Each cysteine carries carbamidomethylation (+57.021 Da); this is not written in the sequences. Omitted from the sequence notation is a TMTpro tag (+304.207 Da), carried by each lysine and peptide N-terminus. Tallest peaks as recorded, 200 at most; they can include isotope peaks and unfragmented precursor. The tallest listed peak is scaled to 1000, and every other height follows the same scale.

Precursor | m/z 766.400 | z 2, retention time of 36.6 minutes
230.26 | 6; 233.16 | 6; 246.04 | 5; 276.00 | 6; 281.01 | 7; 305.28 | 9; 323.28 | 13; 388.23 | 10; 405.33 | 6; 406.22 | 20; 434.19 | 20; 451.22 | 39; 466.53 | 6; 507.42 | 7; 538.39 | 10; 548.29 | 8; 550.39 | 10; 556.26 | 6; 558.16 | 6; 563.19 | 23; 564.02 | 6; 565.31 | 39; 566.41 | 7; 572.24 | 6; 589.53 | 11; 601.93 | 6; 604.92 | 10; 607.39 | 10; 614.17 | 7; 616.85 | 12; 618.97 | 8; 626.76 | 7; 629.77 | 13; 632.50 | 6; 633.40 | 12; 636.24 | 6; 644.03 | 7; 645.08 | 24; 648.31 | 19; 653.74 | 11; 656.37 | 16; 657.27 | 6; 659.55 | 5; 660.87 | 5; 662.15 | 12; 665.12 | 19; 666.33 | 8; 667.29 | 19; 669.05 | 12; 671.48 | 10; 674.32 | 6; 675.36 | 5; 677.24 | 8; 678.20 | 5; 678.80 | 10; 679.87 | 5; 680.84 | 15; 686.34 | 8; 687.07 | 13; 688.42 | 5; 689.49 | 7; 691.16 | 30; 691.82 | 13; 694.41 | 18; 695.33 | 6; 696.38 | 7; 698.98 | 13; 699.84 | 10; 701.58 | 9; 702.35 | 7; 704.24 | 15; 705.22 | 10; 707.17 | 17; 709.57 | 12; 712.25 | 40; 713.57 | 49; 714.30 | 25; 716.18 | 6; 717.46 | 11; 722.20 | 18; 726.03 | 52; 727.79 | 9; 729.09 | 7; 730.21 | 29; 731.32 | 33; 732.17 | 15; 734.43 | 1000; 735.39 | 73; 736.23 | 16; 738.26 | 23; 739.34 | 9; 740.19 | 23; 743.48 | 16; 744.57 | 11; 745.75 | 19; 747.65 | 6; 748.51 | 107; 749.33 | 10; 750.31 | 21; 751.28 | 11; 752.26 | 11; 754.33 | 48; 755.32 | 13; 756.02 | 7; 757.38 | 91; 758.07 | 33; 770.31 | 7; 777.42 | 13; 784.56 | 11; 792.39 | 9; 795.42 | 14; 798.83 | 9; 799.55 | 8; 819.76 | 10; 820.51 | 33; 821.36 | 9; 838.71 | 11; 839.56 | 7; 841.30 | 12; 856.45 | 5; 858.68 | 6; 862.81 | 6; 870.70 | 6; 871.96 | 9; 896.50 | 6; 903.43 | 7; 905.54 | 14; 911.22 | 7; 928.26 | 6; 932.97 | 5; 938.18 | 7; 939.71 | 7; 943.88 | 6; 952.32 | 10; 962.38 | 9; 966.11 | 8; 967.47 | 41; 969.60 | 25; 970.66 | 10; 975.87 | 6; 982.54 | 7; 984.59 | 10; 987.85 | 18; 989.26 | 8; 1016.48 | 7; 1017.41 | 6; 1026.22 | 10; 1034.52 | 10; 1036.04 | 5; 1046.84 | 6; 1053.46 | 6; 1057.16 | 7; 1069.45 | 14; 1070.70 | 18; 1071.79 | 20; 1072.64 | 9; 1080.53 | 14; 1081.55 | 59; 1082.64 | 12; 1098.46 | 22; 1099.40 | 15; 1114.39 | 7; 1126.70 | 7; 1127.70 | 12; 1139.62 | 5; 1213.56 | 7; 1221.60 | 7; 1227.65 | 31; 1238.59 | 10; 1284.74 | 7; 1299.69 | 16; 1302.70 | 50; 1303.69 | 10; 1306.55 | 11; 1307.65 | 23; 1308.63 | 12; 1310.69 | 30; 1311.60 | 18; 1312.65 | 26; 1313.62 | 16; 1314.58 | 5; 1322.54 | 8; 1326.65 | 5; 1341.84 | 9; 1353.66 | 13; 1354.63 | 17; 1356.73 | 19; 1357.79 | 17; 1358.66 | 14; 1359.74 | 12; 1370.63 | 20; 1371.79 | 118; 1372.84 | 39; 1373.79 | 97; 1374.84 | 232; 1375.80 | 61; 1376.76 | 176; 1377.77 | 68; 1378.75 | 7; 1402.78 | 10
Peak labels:
m/z 451.22: y1 +K
m/z 565.31: y2 +N
m/z 712.25: y3 +M[Oxidation]
m/z 969.60: y5 +QE
m/z 1098.46: y6 +E
m/z 563.19: b2 +EE
m/z 691.16: b3 +Q
m/z 820.51: b4 +E
m/z 967.47: b5 +M[Oxidation]
m/z 406.22: a1
m/z 757.38: precursor-H2O(2+)
m/z 564.02: b2 13C
m/z 566.41: y2 13C
m/z 821.36: b4 13C
m/z 970.66: y5 13C
m/z 1099.40: y6 13C
Best hit: EEQEM[Oxidation]NK - 90%
Mods: oxidation on M5
Elemental formula: C51[13C]14H108N12[15N]4O23S
Calculated monoisotopic mass: 1530.7845 Da
Source protein: BRCA1-associated protein (BRAP, Q7Z569)

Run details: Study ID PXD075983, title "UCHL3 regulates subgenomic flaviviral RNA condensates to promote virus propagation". Biological source: Homo sapiens. Sample conditions: strain: HEK293; material: streptavidin pulldown of cell lysate; extract: biotinylated proteins (BASU proximity labelling, streptavidin enrichment); mixed conditions: ZIKV sfRNA-BoxB or control RNA motif, Zika virus or mock infection. The sample was digested using trypsin. The instrument was Q Exactive HF, and the fragmentation method was CID. Low-resolution MS/MS; allow 0.5 m/z on fragment masses.